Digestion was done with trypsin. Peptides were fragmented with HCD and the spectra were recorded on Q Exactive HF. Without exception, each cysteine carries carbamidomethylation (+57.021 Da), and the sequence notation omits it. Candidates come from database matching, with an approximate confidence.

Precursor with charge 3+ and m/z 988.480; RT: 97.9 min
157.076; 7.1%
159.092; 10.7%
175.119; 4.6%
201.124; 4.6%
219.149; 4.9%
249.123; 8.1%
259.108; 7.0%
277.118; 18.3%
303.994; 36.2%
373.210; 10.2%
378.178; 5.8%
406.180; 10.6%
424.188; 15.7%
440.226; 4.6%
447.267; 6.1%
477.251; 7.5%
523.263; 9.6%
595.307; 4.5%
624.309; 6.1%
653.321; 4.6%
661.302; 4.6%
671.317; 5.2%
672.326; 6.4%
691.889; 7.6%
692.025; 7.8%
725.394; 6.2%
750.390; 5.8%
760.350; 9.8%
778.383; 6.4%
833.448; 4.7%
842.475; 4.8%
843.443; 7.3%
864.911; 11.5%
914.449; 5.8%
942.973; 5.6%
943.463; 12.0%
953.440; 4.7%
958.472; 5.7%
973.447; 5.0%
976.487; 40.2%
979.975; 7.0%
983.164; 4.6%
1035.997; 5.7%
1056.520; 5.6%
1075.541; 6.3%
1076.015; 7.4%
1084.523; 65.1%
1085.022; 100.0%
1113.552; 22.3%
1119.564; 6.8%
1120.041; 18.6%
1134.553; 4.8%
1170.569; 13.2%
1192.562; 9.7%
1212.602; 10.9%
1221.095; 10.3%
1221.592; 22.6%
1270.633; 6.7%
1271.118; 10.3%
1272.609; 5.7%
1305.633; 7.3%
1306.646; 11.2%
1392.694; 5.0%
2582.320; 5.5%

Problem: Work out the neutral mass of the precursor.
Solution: First m/z − 1.00728, then × 3: 2962.418 Da.

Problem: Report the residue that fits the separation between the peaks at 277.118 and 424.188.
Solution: gap=147.070; residue=phenylalanine (F); residue mass=147.068

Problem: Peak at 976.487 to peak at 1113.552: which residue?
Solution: Taking the difference yields 137.065, in agreement with histidine (H), residue mass 137.059.

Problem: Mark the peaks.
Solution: imm W = 159.092, y1 = 175.119, internal-VT = 201.124, a2 = 249.123, b2-H2O = 259.108, b2 = 277.118, internal-VTTA = 373.210, b3-H2O = 406.180, b3 = 424.188, y8²⁺ = 440.226, b4 = 523.263, b5 = 624.309, y7 = 750.390, b7-H2O = 778.383, y15²⁺ = 864.911, y16²⁺ = 914.449, y17²⁺ = 942.973, y9-H2O = 958.472, y9 = 976.487, y18²⁺ = 1035.997, y19-NH3²⁺ = 1076.015, y19²⁺ = 1084.523, y19²⁺ iso1 = 1085.022, y10 = 1113.552, y20²⁺ = 1120.041, y21²⁺ = 1170.569, y11 = 1212.602, b21²⁺ = 1221.095, b21²⁺ iso1 = 1221.592, y23²⁺ = 1270.633

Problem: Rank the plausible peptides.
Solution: {"EFFVTTAPWGVMEQQVHPELNGGAYR": 0.99}

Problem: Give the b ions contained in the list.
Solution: b2, b3, b4, b5 and b21.

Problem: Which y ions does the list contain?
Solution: y1, y7, y8, y9, y10, y11, y15, y16, y17, y18, y19, y20, y21 and y23.